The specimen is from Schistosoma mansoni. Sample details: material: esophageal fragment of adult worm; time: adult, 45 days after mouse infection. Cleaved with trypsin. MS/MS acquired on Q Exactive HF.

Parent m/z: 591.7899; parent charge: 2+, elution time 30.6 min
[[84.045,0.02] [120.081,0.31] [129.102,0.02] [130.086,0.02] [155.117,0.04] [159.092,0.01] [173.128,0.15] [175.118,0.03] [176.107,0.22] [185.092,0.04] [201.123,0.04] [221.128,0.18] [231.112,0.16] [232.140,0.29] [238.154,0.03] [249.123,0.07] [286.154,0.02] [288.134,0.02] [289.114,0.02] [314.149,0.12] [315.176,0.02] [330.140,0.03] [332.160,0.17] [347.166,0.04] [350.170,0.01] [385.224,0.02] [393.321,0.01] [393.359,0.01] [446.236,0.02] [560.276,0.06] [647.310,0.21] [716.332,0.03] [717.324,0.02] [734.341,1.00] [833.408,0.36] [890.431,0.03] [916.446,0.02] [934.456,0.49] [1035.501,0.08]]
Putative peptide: FTTVSSNVDGR
Confidence in the match: high
PTMs: none
Chemical formula: C49H79N15O19
Mass error: -2.0 ppm
Share of listed intensity explained: 85%
Cleavages seen: 10 of 10
Fragment ions:
120.08: imm. F
173.13: int(TV-CO)
175.12: y1
201.12: int(TV)
221.13: a2
231.11: b2-H2O
232.14: y2
249.12: b2
289.11: int(SSN)
330.14: y3-NH3
332.16: b3-H2O
347.17: y3
350.17: b3
446.24: y4
560.28: y5
647.31: y6
716.33: y7-H2O
734.34: y7
833.41: y8
916.45: y9-H2O
934.46: y9
1035.50: y10